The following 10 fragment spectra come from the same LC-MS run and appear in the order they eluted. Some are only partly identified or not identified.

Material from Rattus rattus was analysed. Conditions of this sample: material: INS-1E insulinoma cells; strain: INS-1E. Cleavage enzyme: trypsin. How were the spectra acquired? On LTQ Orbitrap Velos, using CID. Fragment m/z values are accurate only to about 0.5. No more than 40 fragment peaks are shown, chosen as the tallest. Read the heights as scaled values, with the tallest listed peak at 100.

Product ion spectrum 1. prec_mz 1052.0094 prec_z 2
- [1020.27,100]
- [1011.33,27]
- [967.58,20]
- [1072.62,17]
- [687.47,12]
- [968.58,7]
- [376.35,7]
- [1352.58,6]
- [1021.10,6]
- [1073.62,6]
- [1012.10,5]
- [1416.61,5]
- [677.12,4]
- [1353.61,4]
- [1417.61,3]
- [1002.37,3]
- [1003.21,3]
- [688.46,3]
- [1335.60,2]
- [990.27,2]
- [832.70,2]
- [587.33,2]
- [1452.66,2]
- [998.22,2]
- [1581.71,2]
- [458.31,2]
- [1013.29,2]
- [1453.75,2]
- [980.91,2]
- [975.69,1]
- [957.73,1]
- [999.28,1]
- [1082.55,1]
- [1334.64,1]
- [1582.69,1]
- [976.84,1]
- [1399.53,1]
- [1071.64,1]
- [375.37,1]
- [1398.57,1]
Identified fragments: y11 = 1416.61; b1 = 376.35; b4 = 687.47; b7 = 1072.62; b10 = 1452.66; b4 13C = 688.46; b7 13C = 1073.62; y11 13C = 1417.61; b10 13C = 1453.75
Proposed peptide: [iTRAQ8plex]-APVDNRDHNEEM[Oxidation]VTR (confidence 90%)
Share of listed intensity explained: 20%

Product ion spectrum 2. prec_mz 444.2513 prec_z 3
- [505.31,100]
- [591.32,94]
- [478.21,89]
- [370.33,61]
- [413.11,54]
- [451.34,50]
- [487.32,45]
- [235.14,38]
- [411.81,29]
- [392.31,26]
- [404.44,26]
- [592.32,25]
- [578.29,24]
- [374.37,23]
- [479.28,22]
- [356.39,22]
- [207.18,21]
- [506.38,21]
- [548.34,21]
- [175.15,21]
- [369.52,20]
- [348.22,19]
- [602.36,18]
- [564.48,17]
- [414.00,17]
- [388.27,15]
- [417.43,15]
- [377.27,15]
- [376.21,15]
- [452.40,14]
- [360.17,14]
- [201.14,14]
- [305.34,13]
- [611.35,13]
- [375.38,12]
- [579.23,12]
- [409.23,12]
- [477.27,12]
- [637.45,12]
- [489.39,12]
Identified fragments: y1 = 175.15; y3 = 377.27; y4 = 478.21; y5 = 591.32; y7²⁺ = 413.11; b1 = 392.31; b2 = 505.31; b3 = 602.36; b4²⁺ = 370.33; b8²⁺ = 578.29; y3-NH3 = 360.17; b2-H2O = 487.32; b6²⁺ or a2 = 477.27; y4 13C = 479.28; b2 13C = 506.38; y5 13C = 592.32
Proposed peptide: [iTRAQ8plex]-SIPHITSDR with an M+1 precursor (confidence 99%)
Share of listed intensity explained: 58%

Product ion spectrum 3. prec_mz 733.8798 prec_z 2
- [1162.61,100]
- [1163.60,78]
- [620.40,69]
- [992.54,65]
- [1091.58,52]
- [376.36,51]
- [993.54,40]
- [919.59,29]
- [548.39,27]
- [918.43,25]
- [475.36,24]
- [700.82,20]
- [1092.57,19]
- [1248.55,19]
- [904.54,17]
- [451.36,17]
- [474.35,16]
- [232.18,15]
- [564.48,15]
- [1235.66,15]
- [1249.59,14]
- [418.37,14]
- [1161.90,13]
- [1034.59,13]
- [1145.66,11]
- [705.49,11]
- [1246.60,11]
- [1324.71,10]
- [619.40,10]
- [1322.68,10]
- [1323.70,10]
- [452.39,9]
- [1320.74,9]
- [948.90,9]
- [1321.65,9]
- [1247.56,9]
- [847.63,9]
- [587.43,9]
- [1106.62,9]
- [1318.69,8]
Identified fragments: no assignments
Proposed peptide: none found

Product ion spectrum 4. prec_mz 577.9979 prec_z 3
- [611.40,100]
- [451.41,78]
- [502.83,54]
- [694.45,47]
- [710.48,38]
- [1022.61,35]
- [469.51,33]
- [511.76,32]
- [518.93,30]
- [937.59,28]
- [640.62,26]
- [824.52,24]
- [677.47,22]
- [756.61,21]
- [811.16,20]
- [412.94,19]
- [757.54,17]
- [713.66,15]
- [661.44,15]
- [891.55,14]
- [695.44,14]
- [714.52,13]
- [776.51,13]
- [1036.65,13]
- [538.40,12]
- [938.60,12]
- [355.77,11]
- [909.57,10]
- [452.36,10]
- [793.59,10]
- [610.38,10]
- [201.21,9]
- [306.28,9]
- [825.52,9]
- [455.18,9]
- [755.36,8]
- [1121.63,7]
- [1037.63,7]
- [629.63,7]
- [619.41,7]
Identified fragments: y1 = 451.41; y3 = 694.45; y4 = 793.59; b3 = 661.44; b4 = 824.52; b4²⁺ = 412.94; b5 = 937.59; b5²⁺ = 469.51; b6 = 1036.65; b6²⁺ = 518.93; y3-NH3 = 677.47; y4-NH3 = 776.51; b8²⁺ or y8-H2O²⁺ = 640.62; y1 13C = 452.36; y3 13C = 695.44; b4 13C = 825.52; b5 13C = 938.60; b6 13C = 1037.63
Proposed peptide: [iTRAQ8plex]-QVEYLVNEK[iTRAQ8plex] with an M+2 precursor (confidence 70%); else [iTRAQ8plex]-QVEYLVN[Deamidated]EK[iTRAQ8plex] with an M+1 precursor (confidence 15%); else other (confidence 15%)
The extra dalton could be deamidation or an isotope peak.

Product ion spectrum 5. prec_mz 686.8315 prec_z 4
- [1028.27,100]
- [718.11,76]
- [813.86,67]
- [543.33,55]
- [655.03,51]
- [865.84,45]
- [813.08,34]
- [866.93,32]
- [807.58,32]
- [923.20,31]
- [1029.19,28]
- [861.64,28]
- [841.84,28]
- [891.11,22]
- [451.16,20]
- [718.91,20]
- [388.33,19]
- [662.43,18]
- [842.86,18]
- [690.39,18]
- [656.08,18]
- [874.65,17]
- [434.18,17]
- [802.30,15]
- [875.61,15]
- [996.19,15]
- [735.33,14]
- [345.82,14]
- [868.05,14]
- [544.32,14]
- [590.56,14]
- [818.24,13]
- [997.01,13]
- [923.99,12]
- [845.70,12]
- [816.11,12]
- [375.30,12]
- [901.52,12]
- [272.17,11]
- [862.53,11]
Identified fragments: no assignments
Proposed peptide: no confident match

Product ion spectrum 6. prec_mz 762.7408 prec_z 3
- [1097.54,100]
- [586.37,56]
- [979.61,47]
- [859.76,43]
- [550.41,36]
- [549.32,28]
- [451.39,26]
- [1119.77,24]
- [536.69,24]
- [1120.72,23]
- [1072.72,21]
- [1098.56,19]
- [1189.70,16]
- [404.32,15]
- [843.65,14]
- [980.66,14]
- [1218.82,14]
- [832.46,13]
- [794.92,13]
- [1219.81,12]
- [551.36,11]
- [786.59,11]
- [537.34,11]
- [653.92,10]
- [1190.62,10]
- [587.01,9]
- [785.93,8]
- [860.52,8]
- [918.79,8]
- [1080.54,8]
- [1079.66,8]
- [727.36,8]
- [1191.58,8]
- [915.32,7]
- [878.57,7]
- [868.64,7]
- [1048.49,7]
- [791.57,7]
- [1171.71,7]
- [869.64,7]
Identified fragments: y1 = 451.39; y2 = 550.41; y9²⁺ = 653.92; y10²⁺ = 727.36; b5 = 832.46; b6 = 979.61; b12²⁺ = 794.92; b13²⁺ = 868.64; b8-H2O²⁺ = 587.01; b12-H2O²⁺ = 785.93; b13-H2O²⁺ = 859.76; y2 13C = 551.36; b6 13C = 980.66
Proposed peptide: [iTRAQ8plex]-NEGNIFPNPEATFVK[iTRAQ8plex] with an M+1 precursor (confidence 45%); else [iTRAQ8plex]-N[Deamidated]EGNIFPNPEATFVK[iTRAQ8plex] (confidence 15%); else other (confidence 40%)
The extra dalton could be deamidation or an isotope peak.

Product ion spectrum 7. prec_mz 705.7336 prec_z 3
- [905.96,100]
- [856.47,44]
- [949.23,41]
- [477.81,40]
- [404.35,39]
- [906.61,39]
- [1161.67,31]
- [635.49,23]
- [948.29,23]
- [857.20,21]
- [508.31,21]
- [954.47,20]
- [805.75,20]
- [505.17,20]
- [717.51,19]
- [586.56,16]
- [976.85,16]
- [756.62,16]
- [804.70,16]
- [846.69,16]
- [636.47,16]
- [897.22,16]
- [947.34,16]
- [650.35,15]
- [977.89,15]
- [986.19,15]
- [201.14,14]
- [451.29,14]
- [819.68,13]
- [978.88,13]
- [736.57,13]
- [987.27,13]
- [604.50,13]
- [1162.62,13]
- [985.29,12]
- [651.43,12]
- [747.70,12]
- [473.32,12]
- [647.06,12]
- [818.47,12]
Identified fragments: y4 = 954.47; y4²⁺ = 477.81; y7²⁺ = 635.49; y9²⁺ = 756.62; y11²⁺ = 856.47; b1 = 404.35; b3 = 604.50; b4 = 717.51; b5 = 846.69; b8 = 1161.67; b10²⁺ = 906.61; b2-H2O = 473.32; b8 13C = 1162.62
Proposed peptide: [iTRAQ8plex]-VSILESLDK[iTRAQ8plex]W[Dioxidation]ER (confidence 90%)
Share of listed intensity explained: 38%

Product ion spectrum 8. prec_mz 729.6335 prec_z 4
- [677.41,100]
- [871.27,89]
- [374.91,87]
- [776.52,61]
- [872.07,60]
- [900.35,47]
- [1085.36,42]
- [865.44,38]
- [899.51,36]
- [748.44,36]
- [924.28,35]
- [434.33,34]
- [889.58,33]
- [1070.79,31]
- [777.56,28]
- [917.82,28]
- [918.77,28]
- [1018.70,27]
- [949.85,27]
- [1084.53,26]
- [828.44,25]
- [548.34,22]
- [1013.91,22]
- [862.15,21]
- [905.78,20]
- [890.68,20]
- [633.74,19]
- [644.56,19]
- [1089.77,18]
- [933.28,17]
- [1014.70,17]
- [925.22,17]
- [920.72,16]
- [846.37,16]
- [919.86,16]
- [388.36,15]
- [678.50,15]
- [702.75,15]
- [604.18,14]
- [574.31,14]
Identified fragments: y3 = 388.36; y6 = 748.44; y6²⁺ = 374.91; y13²⁺ = 949.85; y13³⁺ = 633.74; y15²⁺ = 1070.79; y18³⁺ = 828.44; b1 = 434.33; b2 = 548.34; b4 = 776.52; b5 = 889.58; b13²⁺ = 1084.53; y7-NH3 = 846.37; y5 or b3 = 677.41; y9 or b7 = 1089.77; b4 13C = 777.56; b5 13C = 890.68
Proposed peptide: [iTRAQ8plex]-ENEVLEAW[Dioxidation]K[iTRAQ8plex]SLLDAC[Carbamidomethyl]EGRR (confidence 80%); else other (confidence 20%)

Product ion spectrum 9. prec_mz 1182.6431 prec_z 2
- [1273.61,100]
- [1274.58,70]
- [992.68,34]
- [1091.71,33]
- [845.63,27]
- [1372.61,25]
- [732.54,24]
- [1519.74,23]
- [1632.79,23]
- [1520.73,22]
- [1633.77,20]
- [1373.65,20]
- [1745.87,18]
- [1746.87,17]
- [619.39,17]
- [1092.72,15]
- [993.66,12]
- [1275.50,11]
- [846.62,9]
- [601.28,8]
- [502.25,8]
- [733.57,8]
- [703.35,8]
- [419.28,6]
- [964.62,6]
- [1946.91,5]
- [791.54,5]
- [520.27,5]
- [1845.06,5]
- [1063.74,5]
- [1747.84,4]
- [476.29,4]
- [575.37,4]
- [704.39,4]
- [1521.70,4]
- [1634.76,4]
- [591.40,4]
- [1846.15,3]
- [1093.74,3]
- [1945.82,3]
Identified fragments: y6 = 791.54; y10 = 1273.61; y11 = 1372.61; y12 = 1519.74; y13 = 1632.79; y14 = 1745.87; y16 = 1945.82; b1 = 419.28; b2 = 520.27; b3 = 619.39; b4 = 732.54; b5 = 845.63; b6 = 992.68; b7 = 1091.71; y5-NH3 = 703.35; b3-H2O = 601.28; a3 = 591.40; a6 = 964.62; a7 = 1063.74; y4 or b2-H2O = 502.25; b4 13C = 733.57; b5 13C = 846.62; b6 13C = 993.66; b7 13C = 1092.72; y10 13C = 1274.58; y11 13C = 1373.65; y12 13C = 1520.73; y13 13C = 1633.77; y14 13C = 1746.87
Proposed peptide: [iTRAQ8plex]-NTVILFVPQQEAW[Dioxidation]VVER (confidence 85%); else other (confidence 15%)
Share of listed intensity explained: 92%

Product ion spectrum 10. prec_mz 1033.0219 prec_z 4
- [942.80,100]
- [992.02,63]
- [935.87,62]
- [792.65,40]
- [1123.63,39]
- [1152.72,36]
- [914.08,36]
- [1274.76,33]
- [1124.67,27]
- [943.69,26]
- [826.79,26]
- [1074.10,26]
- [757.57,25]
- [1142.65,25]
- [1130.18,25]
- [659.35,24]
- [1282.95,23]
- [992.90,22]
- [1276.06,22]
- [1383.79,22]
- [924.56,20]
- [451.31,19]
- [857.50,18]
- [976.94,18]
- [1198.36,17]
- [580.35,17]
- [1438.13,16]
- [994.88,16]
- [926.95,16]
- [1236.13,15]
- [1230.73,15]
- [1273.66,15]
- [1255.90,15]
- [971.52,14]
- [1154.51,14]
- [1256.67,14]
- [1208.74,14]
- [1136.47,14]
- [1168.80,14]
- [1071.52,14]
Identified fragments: y1 = 451.31; y3 = 659.35; y12²⁺ = 857.50; y13²⁺ = 914.08; y14²⁺ = 942.80; y15²⁺ = 992.02; y17²⁺ = 1130.18; y23²⁺ = 1438.13; b2 = 580.35; b6 = 924.56; b7 = 1071.52; b8 = 1142.65; b10 = 1383.79; b12²⁺ = 792.65; b17²⁺ = 1074.10; b18²⁺ = 1123.63; b20²⁺ = 1208.74
Proposed peptide: [iTRAQ8plex]-FQSSAVM[Oxidation]ALQEASEAYLVGLFEDTNLC[Trioxidation]AIHAK[iTRAQ8plex] (confidence 75%); else other (confidence 25%)